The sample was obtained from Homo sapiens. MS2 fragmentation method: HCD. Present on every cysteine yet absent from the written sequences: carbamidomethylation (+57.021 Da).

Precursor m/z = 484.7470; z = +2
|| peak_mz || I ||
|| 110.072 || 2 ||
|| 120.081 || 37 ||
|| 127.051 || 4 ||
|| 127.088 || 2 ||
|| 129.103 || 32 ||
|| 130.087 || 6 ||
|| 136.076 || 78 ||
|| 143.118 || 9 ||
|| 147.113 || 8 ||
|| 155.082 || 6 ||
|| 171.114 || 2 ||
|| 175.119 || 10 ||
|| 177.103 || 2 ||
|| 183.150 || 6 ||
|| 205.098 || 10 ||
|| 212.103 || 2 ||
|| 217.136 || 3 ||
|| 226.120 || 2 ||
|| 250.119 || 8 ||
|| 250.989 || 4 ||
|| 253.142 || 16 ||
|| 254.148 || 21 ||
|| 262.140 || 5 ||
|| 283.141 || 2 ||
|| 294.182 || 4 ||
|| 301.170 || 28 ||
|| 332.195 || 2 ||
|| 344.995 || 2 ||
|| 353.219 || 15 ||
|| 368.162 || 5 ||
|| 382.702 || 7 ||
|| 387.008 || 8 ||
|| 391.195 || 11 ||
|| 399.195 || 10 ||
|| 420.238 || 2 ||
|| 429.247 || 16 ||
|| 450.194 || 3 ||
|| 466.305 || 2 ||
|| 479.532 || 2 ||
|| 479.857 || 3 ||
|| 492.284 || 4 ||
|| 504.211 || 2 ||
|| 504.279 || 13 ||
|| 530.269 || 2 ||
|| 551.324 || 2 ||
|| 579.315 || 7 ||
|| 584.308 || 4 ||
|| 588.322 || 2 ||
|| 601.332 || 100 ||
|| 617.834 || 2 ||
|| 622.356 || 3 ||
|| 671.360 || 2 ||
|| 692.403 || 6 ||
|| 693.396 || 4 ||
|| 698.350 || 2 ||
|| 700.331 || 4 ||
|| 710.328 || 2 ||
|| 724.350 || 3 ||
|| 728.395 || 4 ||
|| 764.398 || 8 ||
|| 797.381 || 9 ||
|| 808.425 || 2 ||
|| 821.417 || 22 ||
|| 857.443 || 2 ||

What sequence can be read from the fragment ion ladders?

The 2+ precursor at m/z 484.7470 corresponds to a neutral mass of 967.479 Da.

We read the y series from the C-terminus, starting from water plus a proton (19.018):
y1 175.119: +156.101 = R
y3 391.195: +216.076 = a gap that could be D + T, or E + S
y4 504.279: +113.084 = L/I
y5 601.332: +97.053 = P
y6 764.398: +163.066 = Y
y7 821.417: +57.019 = G
From the end of the y ladder to the whole peptide (MH+): 147.07 = F

b ions in order from the N-terminus, measured from a proton (1.007):
b2 205.098: +204.091 = a gap that could be F + G
b3 368.162: +163.064 = Y

Reading, N- to C-terminus: FGYPL{216.076}R (unresolved stretches are given as masses). Read L as L or I.

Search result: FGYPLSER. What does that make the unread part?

The gap of 216.076 is SE, calculated 216.075.
The whole peptide comes to 967.476 Da, against 967.479 measured.

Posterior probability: 99%
Fragment matches: 175.119: y1, 391.195: y3, 504.279: y4, 601.332: y5, 301.170: y5++, 764.398: y6, 382.702: y6++, 821.417: y7, 205.098: b2, 368.162: b3, 584.308: y5-NH3, 177.103: a2, 120.081: imm(F), 136.076: imm(Y)